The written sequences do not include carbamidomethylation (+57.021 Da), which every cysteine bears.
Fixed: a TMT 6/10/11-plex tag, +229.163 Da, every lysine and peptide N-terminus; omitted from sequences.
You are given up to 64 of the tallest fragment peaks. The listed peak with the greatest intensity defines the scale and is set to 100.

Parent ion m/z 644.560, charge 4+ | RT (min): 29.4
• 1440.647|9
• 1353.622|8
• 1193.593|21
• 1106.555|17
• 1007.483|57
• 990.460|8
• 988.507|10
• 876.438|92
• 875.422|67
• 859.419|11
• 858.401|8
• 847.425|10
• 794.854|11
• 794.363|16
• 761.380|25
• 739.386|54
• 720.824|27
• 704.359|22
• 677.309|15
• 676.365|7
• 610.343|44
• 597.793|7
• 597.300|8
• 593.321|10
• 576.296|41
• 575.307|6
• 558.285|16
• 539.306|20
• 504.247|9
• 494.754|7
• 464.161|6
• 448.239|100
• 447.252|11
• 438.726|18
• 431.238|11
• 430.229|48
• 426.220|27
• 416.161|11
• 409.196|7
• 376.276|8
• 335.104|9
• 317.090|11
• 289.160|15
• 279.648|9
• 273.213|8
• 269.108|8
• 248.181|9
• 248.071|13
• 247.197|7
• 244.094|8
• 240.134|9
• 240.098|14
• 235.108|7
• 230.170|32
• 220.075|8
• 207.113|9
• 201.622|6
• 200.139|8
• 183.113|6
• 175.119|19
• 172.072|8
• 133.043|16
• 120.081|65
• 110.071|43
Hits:
1. W[+31.9898]QQGNIFSCSVMHEALHNR (confidence 90%)
Elemental formula: C107[13C]4H168N33[15N]O33S2
Monoisotopic mass: 2574.2059 Da
Intensity explained: 83%
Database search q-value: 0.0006
Protein match: Immunoglobulin heavy constant gamma 3 (IGHG3, P01860)
Location: 347-365
Taxon: Homo sapiens
Precursor neutral mass: 2574.211 Da
Residues whose order the peaks leave open: none
Assigned peaks: 175.119 (y1); 289.160 (y2); 426.220 (y3); 539.306 (y4); 610.343 (y5); 739.386 (y6); 876.438 (y7); 438.726 (y7^2); 1007.483 (y8); 504.247 (y8^2); 1106.555 (y9); 1193.593 (y10); 597.300 (y10^2); 1353.622 (y11); 677.309 (y11^2); 1440.647 (y12); 720.824 (y12^2); 794.363 (y13^2); 448.239 (b1); 576.296 (b2); 704.359 (b3); 761.380 (b4); 875.422 (b5); 988.507 (b6); 409.196 (y3-17); 593.321 (y5-17); 859.419 (y7-17); 990.460 (y8-17); 558.285 (b2-18); 858.401 (b5-17); 676.365 (a3); 847.425 (a5); 172.072 (GN internal); 207.113 (FS-28 internal); 220.075 (SC-28 internal); 235.108 (FS internal); 248.071 (SC internal); 269.108 (MH internal); 317.090 (SCS-18 internal); 335.104 (SCS internal); 110.071 (imm(H)); 120.081 (imm(F)); 133.043 (imm(C(cam))); 230.170 (intact tag)

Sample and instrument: organism=Homo sapiens. Recorded for this sample: material: vitreous humor. The proteins underwent trypsin digestion. For these measurements the instrument was Orbitrap Exploris 480 and fragmentation was done by HCD.